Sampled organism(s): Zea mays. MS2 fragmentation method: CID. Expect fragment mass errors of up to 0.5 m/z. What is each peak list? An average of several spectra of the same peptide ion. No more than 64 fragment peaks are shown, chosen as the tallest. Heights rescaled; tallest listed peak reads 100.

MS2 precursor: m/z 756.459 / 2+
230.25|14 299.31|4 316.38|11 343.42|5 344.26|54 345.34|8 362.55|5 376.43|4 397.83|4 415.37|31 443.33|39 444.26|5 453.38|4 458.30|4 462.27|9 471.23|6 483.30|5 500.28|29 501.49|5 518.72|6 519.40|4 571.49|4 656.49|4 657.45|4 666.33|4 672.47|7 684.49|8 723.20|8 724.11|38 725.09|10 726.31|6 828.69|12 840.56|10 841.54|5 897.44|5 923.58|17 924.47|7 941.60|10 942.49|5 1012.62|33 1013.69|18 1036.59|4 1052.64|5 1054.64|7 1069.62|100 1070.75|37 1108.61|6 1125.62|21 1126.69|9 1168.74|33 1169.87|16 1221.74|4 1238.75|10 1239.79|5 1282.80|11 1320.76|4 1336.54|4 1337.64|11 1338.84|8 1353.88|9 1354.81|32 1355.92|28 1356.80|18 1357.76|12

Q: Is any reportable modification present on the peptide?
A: Yes, modified as follows: a TMT 6/10/11-plex tag on the N-terminus.

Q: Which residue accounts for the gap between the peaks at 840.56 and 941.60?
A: Observed 101.04, residue mass 101.05, matched to threonine (T).

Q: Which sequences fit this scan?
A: [TMT6plex]-NVGPSGVTIAIVR
Assignment confidence: near certain

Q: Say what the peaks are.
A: a_1 = 316.38, b_1 = 344.26, a_2 = 415.37, b_2 = 443.33, b_2 isotope = 444.26, y_4 = 458.30, b_3-NH3 = 483.30, b_3 = 500.28, y_5 = 571.49, a_5 = 656.49, b_5-H2O = 666.33, y_6 = 672.47, b_5 = 684.49, y_8 = 828.69, b_7 = 840.56, b_7 isotope = 841.54, b_8-H2O = 923.58, b_8 = 941.60, b_8 isotope = 942.49, y_10 = 1012.62, y_10 isotope = 1013.69, b_9-H2O = 1036.59, y_11-NH3 = 1052.64, b_9 = 1054.64, y_11 = 1069.62, y_11 isotope = 1070.75, b_10-NH3 = 1108.61, b_10 = 1125.62, b_10 isotope = 1126.69, y_12 = 1168.74, y_12 isotope = 1169.87, b_11-NH3 = 1221.74, b_11 = 1238.75, b_11 isotope = 1239.79, b_12-NH3 = 1320.76